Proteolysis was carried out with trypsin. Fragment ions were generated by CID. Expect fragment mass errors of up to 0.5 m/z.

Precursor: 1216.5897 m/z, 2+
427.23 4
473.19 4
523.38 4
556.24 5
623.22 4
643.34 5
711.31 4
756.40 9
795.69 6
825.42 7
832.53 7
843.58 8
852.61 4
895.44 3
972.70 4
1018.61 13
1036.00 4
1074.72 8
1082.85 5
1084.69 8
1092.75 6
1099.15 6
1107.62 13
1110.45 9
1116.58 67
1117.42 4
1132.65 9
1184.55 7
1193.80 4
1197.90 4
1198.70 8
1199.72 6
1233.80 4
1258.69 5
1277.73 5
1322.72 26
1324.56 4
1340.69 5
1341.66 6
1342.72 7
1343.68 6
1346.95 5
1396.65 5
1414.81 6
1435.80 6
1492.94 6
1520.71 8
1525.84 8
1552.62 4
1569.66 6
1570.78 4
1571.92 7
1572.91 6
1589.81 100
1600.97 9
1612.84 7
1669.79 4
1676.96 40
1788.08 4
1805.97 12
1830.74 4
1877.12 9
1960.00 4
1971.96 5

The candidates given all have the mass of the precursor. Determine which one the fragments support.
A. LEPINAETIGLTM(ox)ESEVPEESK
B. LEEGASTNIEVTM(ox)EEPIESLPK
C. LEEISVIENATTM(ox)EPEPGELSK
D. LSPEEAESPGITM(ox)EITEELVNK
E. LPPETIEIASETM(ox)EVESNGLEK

D (LSPEEAESPGITM(ox)EITEELVNK). For the b and y ions, the match counts are 0 for A, 1 for B, 3 for C, 20 for D and 0 for E.

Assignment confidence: 99%
Fragment annotation: {"427.23": "b4+", "556.24": "b5+", "756.40": "b7+", "795.69": "y14++", "825.42": "b8-H2O+", "832.53": "y7+", "843.58": "b8+", "1074.72": "y9+", "1092.75": "b11-H2O+", "1107.62": "y20-H2O++", "1110.45": "b11+", "1116.58": "y20++", "1193.80": "b12-H2O+", "1322.72": "y11+", "1340.69": "b13-H2O+", "1435.80": "y12+", "1492.94": "y13+", "1571.92": "y14-H2O+", "1589.81": "y14+", "1600.97": "b15+", "1676.96": "y15+", "1788.08": "y16-H2O+", "1805.97": "y16+", "1830.74": "b17+", "1877.12": "y17+", "1960.00": "b18+"}